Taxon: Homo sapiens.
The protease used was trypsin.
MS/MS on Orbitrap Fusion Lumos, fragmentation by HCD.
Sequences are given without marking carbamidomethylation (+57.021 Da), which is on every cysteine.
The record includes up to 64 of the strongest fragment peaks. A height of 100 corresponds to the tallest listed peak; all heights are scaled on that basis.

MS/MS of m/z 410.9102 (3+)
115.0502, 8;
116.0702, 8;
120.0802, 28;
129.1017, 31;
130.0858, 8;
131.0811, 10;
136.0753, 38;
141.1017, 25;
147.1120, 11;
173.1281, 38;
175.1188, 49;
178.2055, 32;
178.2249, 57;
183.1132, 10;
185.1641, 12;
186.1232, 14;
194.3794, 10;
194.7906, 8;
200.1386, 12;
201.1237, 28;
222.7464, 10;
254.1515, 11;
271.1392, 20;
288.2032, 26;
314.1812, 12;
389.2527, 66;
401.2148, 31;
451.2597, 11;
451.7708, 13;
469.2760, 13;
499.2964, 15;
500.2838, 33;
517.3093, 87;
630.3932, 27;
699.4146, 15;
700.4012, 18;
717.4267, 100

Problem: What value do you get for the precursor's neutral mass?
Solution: Using (m/z − 1.00728) × 3, the mass is 1229.709 Da.

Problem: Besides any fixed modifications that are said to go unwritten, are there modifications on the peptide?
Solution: Yes, the peptide carries a diglycine remnant of ubiquitin on K4.

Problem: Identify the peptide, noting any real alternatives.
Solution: LSAK(+114.04)SLQTLR
Certainty: 0.99

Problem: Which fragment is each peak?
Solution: 717.4267: y6, 517.3093: y4, 389.2527: y3, 175.1188: y1, 173.1281: a2, 500.2838: y4-NH3, 401.2148: int SAK(+114.04), 201.1237: b2, 630.3932: y5, 288.2032: y2, 700.4012: y6-NH3, 699.4146: y6-H2O, 499.2964: y4-H2O, 186.1232: y3-H2O²⁺, 314.1812: int AK(+114.04), 254.1515: b3-H2O, 183.1132: b2-H2O

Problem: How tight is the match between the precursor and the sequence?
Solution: Theory gives m/z 410.9103; the error is then -0.3 ppm.

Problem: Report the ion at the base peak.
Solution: The peak at m/z 717.4267 is assigned to y6, which represents the last 6 residues (SLQTLR), charge 1+.

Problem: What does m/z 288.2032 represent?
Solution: Ion: y2. m/z: 288.2032. Corresponds to the last 2 residues (LR), charge 1+.